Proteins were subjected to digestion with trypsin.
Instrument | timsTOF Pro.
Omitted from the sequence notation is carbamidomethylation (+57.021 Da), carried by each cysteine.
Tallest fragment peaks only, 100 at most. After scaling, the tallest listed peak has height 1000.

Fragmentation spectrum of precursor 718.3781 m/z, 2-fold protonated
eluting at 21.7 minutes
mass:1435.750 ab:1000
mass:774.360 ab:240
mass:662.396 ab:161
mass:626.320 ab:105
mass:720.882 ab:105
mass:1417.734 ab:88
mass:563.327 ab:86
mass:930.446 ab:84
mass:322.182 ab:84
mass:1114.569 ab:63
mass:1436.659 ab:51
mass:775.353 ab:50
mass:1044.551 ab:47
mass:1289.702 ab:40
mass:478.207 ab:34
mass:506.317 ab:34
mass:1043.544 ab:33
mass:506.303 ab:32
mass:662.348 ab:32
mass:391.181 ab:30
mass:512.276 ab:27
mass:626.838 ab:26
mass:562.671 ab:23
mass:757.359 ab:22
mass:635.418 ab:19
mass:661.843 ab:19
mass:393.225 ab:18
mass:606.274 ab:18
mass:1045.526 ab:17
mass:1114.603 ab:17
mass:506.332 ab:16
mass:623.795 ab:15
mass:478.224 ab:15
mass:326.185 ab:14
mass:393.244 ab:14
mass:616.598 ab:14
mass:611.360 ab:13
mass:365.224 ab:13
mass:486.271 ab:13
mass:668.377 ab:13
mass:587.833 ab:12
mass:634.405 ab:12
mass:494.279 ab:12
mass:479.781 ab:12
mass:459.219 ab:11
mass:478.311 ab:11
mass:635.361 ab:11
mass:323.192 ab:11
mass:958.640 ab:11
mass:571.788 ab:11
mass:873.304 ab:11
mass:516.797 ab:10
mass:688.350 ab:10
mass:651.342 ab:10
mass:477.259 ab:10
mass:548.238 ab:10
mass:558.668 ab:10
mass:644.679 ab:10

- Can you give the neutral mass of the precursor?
  Subtract 1.00728 from the m/z and multiply the result by 2: 1434.742 Da.

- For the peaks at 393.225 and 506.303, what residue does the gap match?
  Observed 113.078, residue mass 113.084, matched to leucine or isoleucine (L/I).

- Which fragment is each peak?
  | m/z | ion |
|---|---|
| 322.182 | b3 |
| 391.181 | y3 |
| 393.225 | b4 |
| 478.207 | y4 |
| 478.311 | a5 |
| 479.781 | b11(2+) |
| 506.303 | b5 |
| 563.327 | b6 |
| 606.274 | y6 |
| 626.320 | y13(2+) |
| 634.405 | a7 |
| 661.843 | y14(2+) |
| 662.396 | b7 |
| 774.360 | y8 |
| 930.446 | y10 |
| 1043.544 | y11 |
| 1114.569 | y12 |
| 1435.750 | parent |

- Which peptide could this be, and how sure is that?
  IAHALGVPAGASKDE
Probability correct: 99%
Lower-ranked matches: none

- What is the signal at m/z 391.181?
  The ion y3 accounts for m/z 391.181: the last 3 residues (KDE), charge 1+.